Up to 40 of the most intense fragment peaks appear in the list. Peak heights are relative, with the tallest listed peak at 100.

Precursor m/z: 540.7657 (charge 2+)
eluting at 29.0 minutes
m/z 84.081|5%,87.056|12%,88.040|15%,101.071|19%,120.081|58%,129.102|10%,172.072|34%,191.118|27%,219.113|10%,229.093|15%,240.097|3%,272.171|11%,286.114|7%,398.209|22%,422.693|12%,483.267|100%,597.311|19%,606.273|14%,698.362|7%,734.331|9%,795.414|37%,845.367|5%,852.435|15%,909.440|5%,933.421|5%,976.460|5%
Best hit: NGGGPTNPNPR
ID confidence: good
Molecular formula: C43H69N17O16; Calculated monoisotopic mass: 1079.5108 Da; Mass error: +5.6 ppm; Explained intensity: 59%; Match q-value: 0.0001; Order not fixed by the main ion series: N1-G2, P8-N9, P10-R11
What each peak is: 272.171 = y(2), 483.267 = y(4), 597.311 = y(5), 698.362 = y(6), 795.414 = y(7), 398.209 = y(7)^2, 852.435 = y(8), 909.440 = y(9), 172.072 = b(2), 229.093 = b(3), 286.114 = b(4), 87.056 = a(1)

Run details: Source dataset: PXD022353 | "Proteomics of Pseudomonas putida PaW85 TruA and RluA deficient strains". The origin of the sample is Pseudomonas putida KT2440. Sample details: strain: PaW85 (KT2440 isogenic); material: whole cells; genotype: truA deletion; medium: M9 glucose + casamino acids; time: mid-log phase. Digest: trypsin. These spectra were measured on LTQ Orbitrap XL.